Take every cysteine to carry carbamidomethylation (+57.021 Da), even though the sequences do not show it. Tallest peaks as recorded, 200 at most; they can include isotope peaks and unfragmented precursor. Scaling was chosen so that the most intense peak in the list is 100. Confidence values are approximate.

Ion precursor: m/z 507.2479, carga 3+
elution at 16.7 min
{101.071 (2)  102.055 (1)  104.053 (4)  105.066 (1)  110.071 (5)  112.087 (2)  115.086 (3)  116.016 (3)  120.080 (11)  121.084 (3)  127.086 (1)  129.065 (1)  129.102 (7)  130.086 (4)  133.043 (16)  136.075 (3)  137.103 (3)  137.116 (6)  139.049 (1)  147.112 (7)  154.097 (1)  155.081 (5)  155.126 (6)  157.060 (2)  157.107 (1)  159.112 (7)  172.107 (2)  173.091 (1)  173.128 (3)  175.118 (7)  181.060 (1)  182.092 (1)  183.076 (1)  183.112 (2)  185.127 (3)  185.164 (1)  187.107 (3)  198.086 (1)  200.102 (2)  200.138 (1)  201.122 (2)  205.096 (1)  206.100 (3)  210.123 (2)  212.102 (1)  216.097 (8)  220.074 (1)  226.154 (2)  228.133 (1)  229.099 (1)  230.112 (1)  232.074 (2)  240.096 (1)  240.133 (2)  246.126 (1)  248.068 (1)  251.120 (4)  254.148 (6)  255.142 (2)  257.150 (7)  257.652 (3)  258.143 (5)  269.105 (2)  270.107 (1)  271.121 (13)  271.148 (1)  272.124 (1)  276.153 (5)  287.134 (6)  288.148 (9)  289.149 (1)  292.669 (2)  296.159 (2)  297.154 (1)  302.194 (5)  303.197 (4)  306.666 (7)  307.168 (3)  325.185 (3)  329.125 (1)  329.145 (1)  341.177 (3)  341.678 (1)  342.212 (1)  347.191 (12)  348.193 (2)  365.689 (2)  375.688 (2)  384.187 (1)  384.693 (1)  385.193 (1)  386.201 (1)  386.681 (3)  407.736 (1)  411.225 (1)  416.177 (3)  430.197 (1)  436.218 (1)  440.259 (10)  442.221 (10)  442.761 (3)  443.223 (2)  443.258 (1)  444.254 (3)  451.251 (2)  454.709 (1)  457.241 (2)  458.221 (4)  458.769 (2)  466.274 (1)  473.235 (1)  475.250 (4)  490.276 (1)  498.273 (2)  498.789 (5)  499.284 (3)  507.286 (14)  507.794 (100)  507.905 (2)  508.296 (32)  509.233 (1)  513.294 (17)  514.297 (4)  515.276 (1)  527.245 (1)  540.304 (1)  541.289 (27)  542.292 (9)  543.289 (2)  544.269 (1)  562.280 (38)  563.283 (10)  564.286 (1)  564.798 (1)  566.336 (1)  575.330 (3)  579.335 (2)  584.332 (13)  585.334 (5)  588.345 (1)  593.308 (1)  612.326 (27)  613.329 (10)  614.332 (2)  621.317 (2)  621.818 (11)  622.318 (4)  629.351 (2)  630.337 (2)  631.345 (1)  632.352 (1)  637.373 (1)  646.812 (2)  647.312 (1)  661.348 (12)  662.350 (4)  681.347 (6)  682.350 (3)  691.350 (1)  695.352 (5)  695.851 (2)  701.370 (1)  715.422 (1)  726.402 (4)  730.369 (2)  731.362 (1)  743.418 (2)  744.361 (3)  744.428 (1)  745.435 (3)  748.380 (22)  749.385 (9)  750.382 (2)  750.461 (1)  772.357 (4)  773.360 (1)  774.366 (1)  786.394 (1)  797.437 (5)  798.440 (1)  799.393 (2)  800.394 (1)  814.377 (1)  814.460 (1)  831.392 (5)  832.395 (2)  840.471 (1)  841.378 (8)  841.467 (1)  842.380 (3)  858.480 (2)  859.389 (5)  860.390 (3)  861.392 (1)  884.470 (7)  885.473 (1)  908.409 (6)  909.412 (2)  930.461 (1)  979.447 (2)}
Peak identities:
ion	m/z
y(1)	147.112
y(2)	276.153
y(3)	347.191
y(4)	475.250
y(5)	562.280
y(6)	661.348
y(7)	748.380
y(8)	908.409
y(8)++	454.709
y(9)	979.447
b(2)	288.148
b(4)	442.221
b(5)	541.289
b(5)++	271.148
b(6)	612.326
b(6)++	306.666
b(7)	772.357
b(7)++	386.681
b(8)	859.389
b(8)++	430.197
y(1)-H2O	129.102
y(1)-NH3	130.086
y(2)-H2O	258.143
y(4)-H2O	457.241
y(4)-NH3	458.221
y(5)-H2O	544.269
y(7)-H2O	730.369
y(7)-H2O++	365.689
b(2)-NH3	271.121
b(8)-H2O	841.378
a(5)	513.294
a(6)	584.332
a(7)	744.361
a(8)	831.392
int PG-CO	127.086
int PG	155.081
int SV-CO	159.112
int QA-CO	172.107
int SV	187.107
int SQ-H2O	198.086
int QA	200.102
int SQ	216.097
int CS-CO	220.074
int GVA	228.133
int AC	232.074
int CS	248.068
int PGV	254.148
int SQA	287.134
int PGVA	325.185
int QAQ(deam)	329.145
int VSQA	386.201
int SQAQ(deam)	416.177
imm Q	101.071
imm M	104.053
imm R-NH3	112.087
imm C(cam)	133.043
b(2)-NH3 iso1	272.124
b(2) iso1	289.149
b(6)++ iso1	307.168
y(3) iso1	348.193
b(4) iso1	443.223
a(5) iso1	514.297
b(5) iso1	542.292
y(5) iso1	563.283
y(5) iso2	564.286
a(6) iso1	585.334
b(6) iso1	613.329
b(6) iso2	614.332
y(6) iso1	662.350
y(7) iso1	749.385
y(7) iso2	750.382
b(7) iso1	773.360
b(7) iso2	774.366
a(8) iso1	832.395
b(8)-H2O iso1	842.380
b(8) iso1	860.390
b(8) iso2	861.392
y(8) iso1	909.412
First choice: MRPGVACSVSQAQ(deam)K (very high)
Modified residues: deamidation on Q13
Formula: C61H106N20O21S2
Monoisotopic mass: 1518.7283 Da
Mass error: -4.2 ppm
Intensity explained: 51%
Organism: Homo sapiens
Stretches of unproven order: M1-R2, P3-G4

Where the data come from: Origin (species): Homo sapiens. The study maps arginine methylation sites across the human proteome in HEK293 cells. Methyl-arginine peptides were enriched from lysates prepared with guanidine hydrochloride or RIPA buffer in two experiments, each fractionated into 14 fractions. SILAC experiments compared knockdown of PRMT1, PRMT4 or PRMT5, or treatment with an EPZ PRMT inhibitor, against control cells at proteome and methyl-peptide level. Experimental condition: strain: HEK293; material: cells; extract: total proteome; method: SILAC labelling; fraction: 13. Digestion enzyme: trypsin. How were the ions fragmented? By HCD.